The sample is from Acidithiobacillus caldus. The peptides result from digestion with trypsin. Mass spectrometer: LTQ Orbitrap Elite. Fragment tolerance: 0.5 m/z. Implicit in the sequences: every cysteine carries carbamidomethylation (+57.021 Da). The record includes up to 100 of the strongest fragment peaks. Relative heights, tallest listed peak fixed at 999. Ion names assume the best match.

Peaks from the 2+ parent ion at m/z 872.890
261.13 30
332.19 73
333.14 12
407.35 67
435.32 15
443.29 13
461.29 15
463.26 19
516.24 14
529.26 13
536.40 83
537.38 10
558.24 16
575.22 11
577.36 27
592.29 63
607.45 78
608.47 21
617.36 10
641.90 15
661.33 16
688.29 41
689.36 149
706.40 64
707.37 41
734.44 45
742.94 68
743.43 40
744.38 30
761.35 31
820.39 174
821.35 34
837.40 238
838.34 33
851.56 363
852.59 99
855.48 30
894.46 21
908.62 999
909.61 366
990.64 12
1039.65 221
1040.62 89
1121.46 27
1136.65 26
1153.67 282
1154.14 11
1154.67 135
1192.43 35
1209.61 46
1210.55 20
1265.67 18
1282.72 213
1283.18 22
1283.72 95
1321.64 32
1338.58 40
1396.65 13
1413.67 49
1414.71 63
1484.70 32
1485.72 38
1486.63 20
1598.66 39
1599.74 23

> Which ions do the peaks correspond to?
{"y3": 407.35, "y4": 536.40, "y5": 607.45, "y7": 851.56, "y8": 908.62, "y9": 1039.65, "y10": 1153.67, "y10^2": 577.36, "y11": 1282.72, "y12": 1413.67, "y13": 1484.70, "y13^2": 742.94, "b2": 261.13, "b3": 332.19, "b4": 463.26, "b5": 592.29, "b6": 706.40, "b7": 837.40, "b8": 894.46, "b11": 1209.61, "b12": 1338.58, "b13": 1485.72, "b14": 1598.66, "y10-17": 1136.65, "b6-18": 688.29, "b6-17": 689.36, "b7-17": 820.39, "b10-17": 1121.46, "b12-17": 1321.64, "y4 iso1": 537.38, "y5 iso1": 608.47, "b7-17 iso1": 821.35, "b7 iso1": 838.34, "y7 iso1": 852.59, "y8 iso1": 909.61, "y9 iso1": 1040.62, "b11 iso1": 1210.55, "b13 iso1": 1486.63, "b14 iso1": 1599.74}

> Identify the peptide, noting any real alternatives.
  MEAMENMGPFAEFLK - 99%

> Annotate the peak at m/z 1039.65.
You are looking at y9 at m/z 1039.65, which corresponds to the last 9 residues (MGPFAEFLK), charge 1+.

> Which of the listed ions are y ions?
y3, y4, y5, y7, y8, y9, y10, y11, y12 and y13.

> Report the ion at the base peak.
The ion y8 gives the peak at m/z 908.62; it corresponds to the last 8 residues (GPFAEFLK), charge 1+.